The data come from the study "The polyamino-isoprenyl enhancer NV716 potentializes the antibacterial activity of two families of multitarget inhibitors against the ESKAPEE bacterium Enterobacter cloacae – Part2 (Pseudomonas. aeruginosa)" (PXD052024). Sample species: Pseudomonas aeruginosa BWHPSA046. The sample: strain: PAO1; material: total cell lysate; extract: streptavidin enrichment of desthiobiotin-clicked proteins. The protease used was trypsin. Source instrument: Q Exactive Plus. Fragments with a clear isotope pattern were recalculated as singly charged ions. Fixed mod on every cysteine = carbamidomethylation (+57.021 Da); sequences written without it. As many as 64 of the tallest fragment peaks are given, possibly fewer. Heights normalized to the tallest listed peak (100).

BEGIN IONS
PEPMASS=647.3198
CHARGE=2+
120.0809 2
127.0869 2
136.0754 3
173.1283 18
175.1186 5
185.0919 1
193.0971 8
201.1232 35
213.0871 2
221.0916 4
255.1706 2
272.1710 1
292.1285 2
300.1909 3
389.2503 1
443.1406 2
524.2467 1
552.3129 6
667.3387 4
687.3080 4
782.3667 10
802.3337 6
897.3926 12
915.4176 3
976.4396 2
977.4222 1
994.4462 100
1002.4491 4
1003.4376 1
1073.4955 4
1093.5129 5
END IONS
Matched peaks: 175.1186 = y1, 389.2503 = y3, 552.3129 = y4, 667.3387 = y5, 782.3667 = y6, 897.3926 = y7, 994.4462 = y8, 1093.5129 = y9, 201.1232 = b2, 300.1909 = b3, 976.4396 = y8-18, 977.4222 = y8-17, 173.1283 = a2, 185.0919 = internal PD-28, 213.0871 = internal PD, 443.1406 = internal PDDD, 136.0754 = immonium Y
Call: SLVPDDDYLTR (very high, 99%)
PTMs: none
Formula: C56H88N14O21
Monoisotopic mass: 1292.6248 Da
Backbone bonds with an ion: 8 of 10
From protein: NAD-specific glutamate dehydrogenase (gdhB, Q9HZE0)
Organism: Pseudomonas aeruginosa